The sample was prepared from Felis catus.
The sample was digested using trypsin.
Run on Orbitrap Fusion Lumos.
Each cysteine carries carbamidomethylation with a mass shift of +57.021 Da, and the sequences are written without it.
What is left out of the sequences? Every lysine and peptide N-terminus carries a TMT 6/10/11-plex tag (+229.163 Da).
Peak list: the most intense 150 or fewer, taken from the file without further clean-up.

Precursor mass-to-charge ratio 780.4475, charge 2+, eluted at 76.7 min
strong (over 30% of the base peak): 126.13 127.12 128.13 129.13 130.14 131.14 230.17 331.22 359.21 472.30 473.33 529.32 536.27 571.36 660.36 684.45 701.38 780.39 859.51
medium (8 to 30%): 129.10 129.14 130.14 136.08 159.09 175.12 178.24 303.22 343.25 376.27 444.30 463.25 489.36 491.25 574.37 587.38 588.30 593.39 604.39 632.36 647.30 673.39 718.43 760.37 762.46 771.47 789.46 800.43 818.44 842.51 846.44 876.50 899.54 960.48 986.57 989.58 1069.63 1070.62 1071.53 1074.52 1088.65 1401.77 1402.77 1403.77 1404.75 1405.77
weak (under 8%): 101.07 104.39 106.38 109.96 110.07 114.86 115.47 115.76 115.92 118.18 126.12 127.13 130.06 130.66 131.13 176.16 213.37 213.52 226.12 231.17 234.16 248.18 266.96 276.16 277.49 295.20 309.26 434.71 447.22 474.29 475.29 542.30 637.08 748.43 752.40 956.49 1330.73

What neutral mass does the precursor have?
1558.880 Da; that is (m/z − 1.00728) times 2.

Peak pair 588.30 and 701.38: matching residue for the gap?
The peaks are 113.08 apart, matching leucine or isoleucine (L/I) with residue mass 113.08.

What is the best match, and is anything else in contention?
TCPLPGTDLK [0.99]

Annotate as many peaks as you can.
[(131.14, "tag reporter"), (126.13, "tag reporter"), (130.14, "tag reporter"), (230.17, "intact tag"), (128.13, "tag reporter"), (859.51, "y6"), (129.13, "tag reporter"), (701.38, "b4"), (127.12, "tag reporter"), (331.22, "b1"), (489.36, "y2"), (1069.63, "y8"), (673.39, "a4"), (376.27, "y1"), (491.25, "b2"), (463.25, "a2"), (762.46, "y5"), (1071.53, "b8"), (129.14, "tag reporter"), (588.30, "b3"), (303.22, "a1"), (604.39, "y3"), (130.14, "tag reporter"), (127.13, "tag reporter"), (131.13, "tag reporter"), (126.12, "tag reporter"), (956.49, "b7"), (231.17, "intact tag iso1")]

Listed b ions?
b1, b2, b3, b4, b7 and b8.